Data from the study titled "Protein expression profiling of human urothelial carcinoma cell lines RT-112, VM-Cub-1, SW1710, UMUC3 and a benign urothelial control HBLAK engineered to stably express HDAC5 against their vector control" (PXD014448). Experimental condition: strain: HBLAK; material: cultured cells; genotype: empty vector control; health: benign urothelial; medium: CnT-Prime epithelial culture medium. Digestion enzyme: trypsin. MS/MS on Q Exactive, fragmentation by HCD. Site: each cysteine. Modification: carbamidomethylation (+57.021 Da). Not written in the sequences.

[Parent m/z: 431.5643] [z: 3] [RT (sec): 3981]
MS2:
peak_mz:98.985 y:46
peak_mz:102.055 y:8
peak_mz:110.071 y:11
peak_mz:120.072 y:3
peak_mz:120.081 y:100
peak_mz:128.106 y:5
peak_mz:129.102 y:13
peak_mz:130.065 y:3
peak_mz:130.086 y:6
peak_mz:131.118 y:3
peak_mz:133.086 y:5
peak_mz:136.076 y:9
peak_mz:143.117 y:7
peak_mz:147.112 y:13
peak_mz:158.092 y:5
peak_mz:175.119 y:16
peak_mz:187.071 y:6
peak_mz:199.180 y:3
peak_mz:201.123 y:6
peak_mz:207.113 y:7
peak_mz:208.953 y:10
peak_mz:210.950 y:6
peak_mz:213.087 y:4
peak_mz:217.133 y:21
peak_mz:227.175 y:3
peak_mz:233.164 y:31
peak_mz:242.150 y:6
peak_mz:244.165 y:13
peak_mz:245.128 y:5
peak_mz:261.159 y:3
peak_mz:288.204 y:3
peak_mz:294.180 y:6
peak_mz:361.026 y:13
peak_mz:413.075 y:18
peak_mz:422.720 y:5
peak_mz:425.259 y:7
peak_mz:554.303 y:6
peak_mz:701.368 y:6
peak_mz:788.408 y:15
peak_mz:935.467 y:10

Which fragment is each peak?
175.119 is y1 +R, 288.204 is y2 +I, 425.259 is y3 +H, 554.303 is y4 +E, 701.368 is y5 +F, 788.408 is y6 +S, 935.467 is y7 +F, 261.159 is b2 +FL, 158.092 is y1-NH3, 233.164 is a2, 217.133 is internal PF-CO, 245.128 is internal PF, 102.055 is imm. E, 110.071 is imm. H, 120.081 is imm. F

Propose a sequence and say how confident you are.
FLPFSFEHIR
Probability: 99%

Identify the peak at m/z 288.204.
The signal at m/z 288.204 corresponds to y2, namely the last 2 residues (IR), charge 1+.

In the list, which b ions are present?
b2.

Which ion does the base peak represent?
Assignment for m/z 120.081: imm. F, i.e. the immonium ion of phenylalanine.

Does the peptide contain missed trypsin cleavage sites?
None present.